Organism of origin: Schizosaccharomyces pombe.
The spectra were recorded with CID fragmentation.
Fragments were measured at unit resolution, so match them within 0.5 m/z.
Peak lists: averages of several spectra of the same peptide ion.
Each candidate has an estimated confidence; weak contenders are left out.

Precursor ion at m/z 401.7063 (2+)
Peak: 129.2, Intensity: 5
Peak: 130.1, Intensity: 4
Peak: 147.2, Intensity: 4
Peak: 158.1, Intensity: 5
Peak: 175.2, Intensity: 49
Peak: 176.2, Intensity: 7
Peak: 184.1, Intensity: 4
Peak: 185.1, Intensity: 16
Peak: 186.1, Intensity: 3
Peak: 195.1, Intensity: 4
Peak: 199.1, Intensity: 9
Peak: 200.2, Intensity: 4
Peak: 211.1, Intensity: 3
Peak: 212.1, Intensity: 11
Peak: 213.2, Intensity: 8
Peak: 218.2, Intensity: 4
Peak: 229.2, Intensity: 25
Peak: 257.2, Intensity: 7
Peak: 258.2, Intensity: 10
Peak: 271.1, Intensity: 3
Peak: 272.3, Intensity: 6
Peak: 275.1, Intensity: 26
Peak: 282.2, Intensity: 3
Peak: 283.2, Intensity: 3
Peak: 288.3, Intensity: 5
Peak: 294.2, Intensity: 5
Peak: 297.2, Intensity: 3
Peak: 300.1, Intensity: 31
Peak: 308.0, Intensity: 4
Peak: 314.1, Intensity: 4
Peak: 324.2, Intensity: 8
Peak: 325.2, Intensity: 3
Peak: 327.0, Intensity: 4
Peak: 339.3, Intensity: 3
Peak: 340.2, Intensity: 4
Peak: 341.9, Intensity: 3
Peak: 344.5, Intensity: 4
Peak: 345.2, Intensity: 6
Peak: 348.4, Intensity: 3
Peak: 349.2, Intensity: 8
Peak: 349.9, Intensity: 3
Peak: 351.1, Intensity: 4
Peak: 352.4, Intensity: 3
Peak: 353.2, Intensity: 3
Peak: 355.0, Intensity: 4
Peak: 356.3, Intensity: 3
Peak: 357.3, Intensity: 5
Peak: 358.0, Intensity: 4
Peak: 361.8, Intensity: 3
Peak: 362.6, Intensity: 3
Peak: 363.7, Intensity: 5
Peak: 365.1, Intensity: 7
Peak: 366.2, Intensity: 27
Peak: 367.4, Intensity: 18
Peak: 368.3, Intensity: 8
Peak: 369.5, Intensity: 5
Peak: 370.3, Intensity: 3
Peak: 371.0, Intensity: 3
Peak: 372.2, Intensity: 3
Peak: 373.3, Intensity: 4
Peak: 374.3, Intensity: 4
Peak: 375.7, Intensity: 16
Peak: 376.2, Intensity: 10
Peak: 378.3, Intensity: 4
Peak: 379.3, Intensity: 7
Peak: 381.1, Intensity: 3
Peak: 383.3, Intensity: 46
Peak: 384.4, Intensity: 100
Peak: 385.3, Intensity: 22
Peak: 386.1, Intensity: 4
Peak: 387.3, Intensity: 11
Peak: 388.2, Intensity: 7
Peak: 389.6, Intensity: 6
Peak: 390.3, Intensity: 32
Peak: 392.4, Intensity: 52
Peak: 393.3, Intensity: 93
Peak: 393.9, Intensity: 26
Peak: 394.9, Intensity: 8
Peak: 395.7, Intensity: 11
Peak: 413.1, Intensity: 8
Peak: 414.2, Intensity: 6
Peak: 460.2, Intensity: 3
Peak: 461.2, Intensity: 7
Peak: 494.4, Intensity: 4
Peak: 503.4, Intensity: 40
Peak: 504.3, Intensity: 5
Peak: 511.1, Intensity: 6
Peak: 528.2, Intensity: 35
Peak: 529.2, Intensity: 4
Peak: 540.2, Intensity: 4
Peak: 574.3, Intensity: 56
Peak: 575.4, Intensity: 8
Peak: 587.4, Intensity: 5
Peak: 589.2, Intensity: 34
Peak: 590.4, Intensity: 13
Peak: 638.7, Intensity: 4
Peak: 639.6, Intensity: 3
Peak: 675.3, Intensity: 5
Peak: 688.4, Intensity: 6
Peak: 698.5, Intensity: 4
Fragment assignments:
mz,ion
147.2,y1
275.1,y2
390.3,y3
503.4,y4
574.3,y5
688.4,y6
229.2,b2
300.1,b3
413.1,b4
528.2,b5
258.2,y2-NH3
211.1,b2-H2O
212.1,b2-NH3
282.2,b3-H2O
392.4,precursor-H2O^2
504.3,y4 isotope
529.2,b5 isotope
575.4,y5 isotope
What it could be:
- NNAIDQK - 99%
Molecular formula: C32H55N11O13 | Intensity explained: 31% | Source protein: U3 small nucleolar RNA-associated protein 20 (utp20, O60055) | Stretches of unproven order: none